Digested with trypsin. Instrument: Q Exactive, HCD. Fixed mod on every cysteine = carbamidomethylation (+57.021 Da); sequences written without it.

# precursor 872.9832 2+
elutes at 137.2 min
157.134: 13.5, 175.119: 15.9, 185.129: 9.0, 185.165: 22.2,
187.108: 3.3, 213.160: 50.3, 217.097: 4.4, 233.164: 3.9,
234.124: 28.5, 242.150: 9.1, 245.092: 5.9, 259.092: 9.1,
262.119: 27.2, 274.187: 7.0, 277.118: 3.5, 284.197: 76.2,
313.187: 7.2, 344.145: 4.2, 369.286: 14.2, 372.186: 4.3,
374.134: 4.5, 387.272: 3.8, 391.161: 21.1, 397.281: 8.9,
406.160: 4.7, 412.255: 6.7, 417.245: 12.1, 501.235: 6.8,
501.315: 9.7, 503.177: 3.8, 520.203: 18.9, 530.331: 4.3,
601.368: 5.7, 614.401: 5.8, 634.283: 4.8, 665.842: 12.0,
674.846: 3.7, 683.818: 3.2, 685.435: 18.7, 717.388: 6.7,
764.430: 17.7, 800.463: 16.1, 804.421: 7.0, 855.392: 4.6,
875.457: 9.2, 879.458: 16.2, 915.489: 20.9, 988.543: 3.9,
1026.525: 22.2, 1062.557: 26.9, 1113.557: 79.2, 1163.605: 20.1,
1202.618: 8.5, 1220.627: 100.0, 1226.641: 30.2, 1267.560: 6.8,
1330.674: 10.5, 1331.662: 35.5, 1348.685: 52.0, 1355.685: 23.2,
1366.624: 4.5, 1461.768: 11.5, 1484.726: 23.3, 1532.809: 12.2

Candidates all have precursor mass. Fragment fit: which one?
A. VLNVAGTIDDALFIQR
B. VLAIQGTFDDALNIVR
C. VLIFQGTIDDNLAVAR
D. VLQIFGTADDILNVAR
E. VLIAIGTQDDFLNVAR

Answer: B

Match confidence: 0.99
Fragment ions: 1220.627 is y11, 1113.557 is b11-H2O, 284.197 is b3, 1348.685 is y12, 213.160 is b2, 1331.662 is y12-NH3, 1226.641 is b12-H2O, 1062.557 is y9, 185.165 is a2, 915.489 is y8, 1163.605 is y10, 685.435 is y6, 800.463 is y7, 175.119 is y1, 369.286 is a4, 157.134 is internal-LA-CO, 1532.809 is y14, 665.842 is y12-H2O(2+), 1461.768 is y13, 1330.674 is y12-H2O, 501.315 is y4, 242.150 is internal-IQ, 185.129 is internal-LA, 397.281 is b4, 1202.618 is y11-H2O, 313.187 is internal-AIQ, 274.187 is y2, 412.255 is internal-ALNI, 614.401 is y5, 387.272 is y3, 674.846 is y12(2+)
Probable co-eluting peptide: NFEEISFDYAILER (2+), giving 262.119 is b2, 391.161 is b3, 417.245 is y3, 520.203 is b4, 530.331 is y4, 601.368 is y5, 764.430 is y6, 879.458 is y7, 1026.525 is y8, 1355.685 is y11, 1484.726 is y12